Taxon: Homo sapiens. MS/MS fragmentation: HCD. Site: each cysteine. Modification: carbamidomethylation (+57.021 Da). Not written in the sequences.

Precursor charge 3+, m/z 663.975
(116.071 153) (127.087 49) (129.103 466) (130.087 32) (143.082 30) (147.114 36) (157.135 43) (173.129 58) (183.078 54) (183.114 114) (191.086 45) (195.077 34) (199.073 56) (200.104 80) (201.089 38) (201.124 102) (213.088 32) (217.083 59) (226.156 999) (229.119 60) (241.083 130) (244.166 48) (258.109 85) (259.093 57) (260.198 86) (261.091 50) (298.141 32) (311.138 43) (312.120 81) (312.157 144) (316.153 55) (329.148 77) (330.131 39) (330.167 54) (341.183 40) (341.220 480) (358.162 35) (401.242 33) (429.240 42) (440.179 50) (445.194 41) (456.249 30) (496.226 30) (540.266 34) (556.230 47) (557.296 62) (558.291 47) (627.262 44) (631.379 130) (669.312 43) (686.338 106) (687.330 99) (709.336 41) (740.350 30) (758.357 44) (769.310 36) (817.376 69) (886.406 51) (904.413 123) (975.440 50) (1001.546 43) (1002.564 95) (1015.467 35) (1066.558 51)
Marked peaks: 116.07 y1, 173.13 a2, 183.11 b2-H2O, 201.12 b2, 226.16 y2-H2O, 244.17 y2, 298.14 internal-SEV-H2O, 311.14 internal-EAQ-H2O, 312.12 internal-EEA-H2O, 312.16 b3-H2O, 316.15 internal-SEV, 329.15 internal-EAQ, 330.13 internal-EEA, 330.17 b3, 341.18 internal-DPK, 341.22 y3, 358.16 internal-EVE, 401.24 a4, 429.24 b4, 445.19 internal-SEVE, 456.25 y4, 540.27 b5-H2O, 557.30 y5, 669.31 b6-H2O, 686.34 y6, 687.33 b6, 740.35 b7-H2O, 758.36 b7, 817.38 y7, 886.41 b8, 904.41 y8, 975.44 y9, 1015.47 b9
Interpretation: LSEVEEAQEASMETDPKP - 0.99
Intensity explained: 62%
Cleavages seen: 15 of 17
Source protein: THO complex subunit 7 (THOC7, Q6I9Y2)
Species: Homo sapiens
Measured neutral mass: 1988.903 Da
Order not fixed by the main ion series: L1-S2